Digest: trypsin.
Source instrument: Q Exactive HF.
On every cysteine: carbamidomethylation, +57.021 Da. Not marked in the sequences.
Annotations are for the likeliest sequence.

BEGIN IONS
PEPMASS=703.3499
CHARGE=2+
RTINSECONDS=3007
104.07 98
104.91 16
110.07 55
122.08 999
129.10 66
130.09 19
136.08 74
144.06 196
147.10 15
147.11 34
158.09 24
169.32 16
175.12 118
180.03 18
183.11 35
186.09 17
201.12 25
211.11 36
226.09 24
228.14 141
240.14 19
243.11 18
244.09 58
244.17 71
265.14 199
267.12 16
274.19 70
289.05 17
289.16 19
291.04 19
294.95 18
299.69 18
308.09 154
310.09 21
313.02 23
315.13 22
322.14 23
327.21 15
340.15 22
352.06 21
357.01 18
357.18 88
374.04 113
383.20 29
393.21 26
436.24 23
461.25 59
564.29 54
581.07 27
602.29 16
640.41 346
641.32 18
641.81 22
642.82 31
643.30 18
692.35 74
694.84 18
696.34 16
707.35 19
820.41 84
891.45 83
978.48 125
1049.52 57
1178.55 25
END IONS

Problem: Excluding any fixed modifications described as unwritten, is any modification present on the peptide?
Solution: Nope.

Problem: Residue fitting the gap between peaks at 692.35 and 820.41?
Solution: A difference of 128.06 is observed; it matches glutamine (Q), residue mass 128.06.

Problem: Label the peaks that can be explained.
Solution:
y1 175.12
y2 289.16
y3 436.24
y4 564.29
y5 692.35
y6 820.41
y7 891.45
y8 978.48
y9 1049.52
y10 1178.55
b2 228.14
b3 357.18
y1-17 158.09
b2-17 211.11
b3-17 340.15
b7-18 696.34
p-17^2 694.84
internal-NEA 315.13

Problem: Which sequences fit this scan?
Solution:
#1 LNEASAQQQFNR (99%)